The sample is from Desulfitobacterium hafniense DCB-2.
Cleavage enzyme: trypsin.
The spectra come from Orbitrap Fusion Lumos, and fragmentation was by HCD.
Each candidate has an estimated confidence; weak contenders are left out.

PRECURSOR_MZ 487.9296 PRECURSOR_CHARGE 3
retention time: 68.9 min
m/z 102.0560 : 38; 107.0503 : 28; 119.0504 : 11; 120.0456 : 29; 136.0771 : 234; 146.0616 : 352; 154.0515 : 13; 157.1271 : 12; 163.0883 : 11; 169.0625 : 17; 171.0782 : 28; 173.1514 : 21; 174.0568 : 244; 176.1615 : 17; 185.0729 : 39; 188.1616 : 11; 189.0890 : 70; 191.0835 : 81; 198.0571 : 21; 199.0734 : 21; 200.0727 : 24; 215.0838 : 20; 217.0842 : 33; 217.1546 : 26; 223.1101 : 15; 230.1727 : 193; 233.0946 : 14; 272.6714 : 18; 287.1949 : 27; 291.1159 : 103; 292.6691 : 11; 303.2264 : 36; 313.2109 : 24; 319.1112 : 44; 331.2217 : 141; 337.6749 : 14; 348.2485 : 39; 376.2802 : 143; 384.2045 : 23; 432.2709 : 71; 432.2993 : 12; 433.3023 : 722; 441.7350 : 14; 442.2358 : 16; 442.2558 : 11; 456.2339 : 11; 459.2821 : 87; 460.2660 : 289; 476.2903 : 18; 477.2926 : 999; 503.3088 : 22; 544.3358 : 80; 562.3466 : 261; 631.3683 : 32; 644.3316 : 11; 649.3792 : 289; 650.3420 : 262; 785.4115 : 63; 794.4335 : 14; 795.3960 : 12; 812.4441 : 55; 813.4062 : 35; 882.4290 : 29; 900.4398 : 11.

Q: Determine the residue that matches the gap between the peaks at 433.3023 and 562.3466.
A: The gap amounts to 129.0443; the matching residue is glutamate (E) at residue mass 129.0426.

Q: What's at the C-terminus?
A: K, lysine.

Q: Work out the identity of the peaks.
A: y1 376.28, y2 433.30, y2^2 217.15, y3 562.35, y4 649.38, y5 812.44, b1 331.22, b2 460.27, b3 650.34, b4 813.41, b5 900.44, y3-H2O 544.34, y3-H2O^2 272.67, y4-H2O 631.37, y5-H2O 794.43, b2-H2O 442.26, b4-H2O 795.40, b5-H2O 882.43, a1 303.23, a2 432.27, a4 785.41, SE-CO internal 189.09, SE-H2O internal 199.07, SE internal 217.08, E immonium 102.06, Y immonium 136.08, whole tag 230.17

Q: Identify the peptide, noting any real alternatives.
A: {"(+229.16)-TEW(+3.99)YSEGK(+229.16)": "90%"}

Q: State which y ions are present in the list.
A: y1, y2, y3, y4 and y5.